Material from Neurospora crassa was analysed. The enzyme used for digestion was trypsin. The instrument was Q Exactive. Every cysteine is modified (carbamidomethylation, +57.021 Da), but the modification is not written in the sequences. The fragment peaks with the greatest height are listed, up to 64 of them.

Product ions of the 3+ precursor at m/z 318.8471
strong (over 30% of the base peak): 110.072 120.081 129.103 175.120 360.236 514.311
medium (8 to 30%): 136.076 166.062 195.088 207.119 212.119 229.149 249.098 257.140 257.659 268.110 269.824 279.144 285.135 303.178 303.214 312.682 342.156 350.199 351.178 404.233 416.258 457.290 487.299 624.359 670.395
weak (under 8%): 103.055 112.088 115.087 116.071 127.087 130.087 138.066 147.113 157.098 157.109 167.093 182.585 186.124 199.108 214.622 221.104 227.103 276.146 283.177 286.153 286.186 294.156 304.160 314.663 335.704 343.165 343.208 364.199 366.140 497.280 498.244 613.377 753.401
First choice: FHGVGPGKR (confidence 0.99)
Chemical formula: C43H67N15O10
Precursor mass error: -0.1 ppm
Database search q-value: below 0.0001
Source protein: alcohol dehydrogenase (NADP(+)) (NCU08402, Q7SC51)
Identified fragments: y1 +R at 175.120 | y2 +K at 303.214 | y3 +G at 360.236 | y4 +P at 457.290 | y4(2+) at 229.149 | y5 +G at 514.311 | y5(2+) at 257.659 | y6 +V at 613.377 | y7 +G at 670.395 | y7(2+) at 335.704 | y8(2+) +H at 404.233 | y8(3+) at 269.824 | b2 +FH at 285.135 | b3 +G at 342.156 | b5 +VG at 498.244 | y1-H2O at 157.109 | y2-NH3 at 286.186 | y3-NH3 at 343.208 | y5-NH3 at 497.280 | a2 at 257.140 | int(GV-CO) at 129.103 | int(GV) at 157.098 | int(HG-CO) at 167.093 | int(GK) at 186.124 | int(HG) at 195.088 | int(PGK) at 283.177 | int(HGV) at 294.156 | int(HGVG) at 351.178 | imm(H) at 110.072 | imm(R-NH3) at 112.088 | imm(F) at 120.081